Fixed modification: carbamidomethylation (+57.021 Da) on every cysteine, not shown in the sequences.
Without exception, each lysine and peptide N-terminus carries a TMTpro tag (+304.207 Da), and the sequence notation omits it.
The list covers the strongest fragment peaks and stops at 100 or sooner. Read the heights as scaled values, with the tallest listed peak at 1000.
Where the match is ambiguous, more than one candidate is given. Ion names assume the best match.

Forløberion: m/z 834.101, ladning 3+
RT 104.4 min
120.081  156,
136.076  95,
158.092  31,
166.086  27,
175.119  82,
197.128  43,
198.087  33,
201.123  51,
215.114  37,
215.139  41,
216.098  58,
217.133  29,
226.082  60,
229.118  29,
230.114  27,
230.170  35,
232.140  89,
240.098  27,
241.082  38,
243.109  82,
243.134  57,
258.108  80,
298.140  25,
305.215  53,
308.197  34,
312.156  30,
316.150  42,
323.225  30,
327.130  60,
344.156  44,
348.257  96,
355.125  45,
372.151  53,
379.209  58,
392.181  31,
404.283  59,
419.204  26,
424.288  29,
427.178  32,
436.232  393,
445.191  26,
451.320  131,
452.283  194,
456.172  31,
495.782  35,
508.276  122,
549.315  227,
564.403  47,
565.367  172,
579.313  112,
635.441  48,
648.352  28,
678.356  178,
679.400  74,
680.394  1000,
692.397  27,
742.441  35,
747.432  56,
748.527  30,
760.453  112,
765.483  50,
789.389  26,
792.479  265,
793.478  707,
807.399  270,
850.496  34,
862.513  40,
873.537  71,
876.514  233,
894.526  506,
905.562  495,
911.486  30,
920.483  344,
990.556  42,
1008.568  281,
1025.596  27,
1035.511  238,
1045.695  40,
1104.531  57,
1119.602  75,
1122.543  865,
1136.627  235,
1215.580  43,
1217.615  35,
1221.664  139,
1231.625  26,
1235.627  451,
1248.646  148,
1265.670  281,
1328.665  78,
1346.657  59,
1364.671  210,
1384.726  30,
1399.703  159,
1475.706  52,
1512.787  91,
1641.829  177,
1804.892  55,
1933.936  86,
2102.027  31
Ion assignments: y1 175.119, y2 232.140, y3 379.209, y4 436.232, y5 549.315, y6 678.356, y7 807.399, y8 920.483, y9 1035.511, y10 1122.543, y11 1235.627, y12 1364.671, b1 452.283, b2 565.367, b3 680.394, b4 793.478, b5 894.526, b6 1008.568, b7 1136.627, b8 1265.670, y1-NH3 158.092, y2-NH3 215.114, y4-NH3 419.204, y7-H2O 789.389, y10-H2O 1104.531, y11-H2O 1217.615, y12-H2O 1346.657, y13-NH3 1475.706, b5-H2O 876.514, b6-H2O 990.556, b7-NH3 1119.602, b8-NH3 1248.646, a1 424.288, a4 765.483, int IT-H2O 197.128, int TN-H2O 198.087, int IS 201.123, int IT 215.139, int TN 216.098, int ID 229.118, int QE-CO 230.114, int QE-H2O 240.098, int NQ 243.109, int EI 243.134, int QE 258.108, int ISD-H2O 298.140, int ISD 316.150, int TNQ 344.156, int NQE 372.151, int EISD 445.191, imm F 120.081, cleaved tag 305.215
Top candidate: FIDITNQEISDLEEIGFGR
P(correct): 99%
Alternative assignments: none in contention
Mods: only the fixed ones
Molecular formula: C105[13C]7H175N25[15N]2O37
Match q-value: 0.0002
Measured neutral mass: 2499.281 Da

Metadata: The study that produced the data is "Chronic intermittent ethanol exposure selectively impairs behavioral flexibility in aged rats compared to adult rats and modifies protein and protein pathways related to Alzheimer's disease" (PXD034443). In terms of species, the sample is from Rattus norvegicus. Recorded for this sample: material: hippocampus; time: young adult (8 weeks old at start); tmt mix: ethanol gavage and water gavage rats; fraction: 22. Peptides were produced with trypsin as the protease. MS/MS acquired on Q Exactive HF.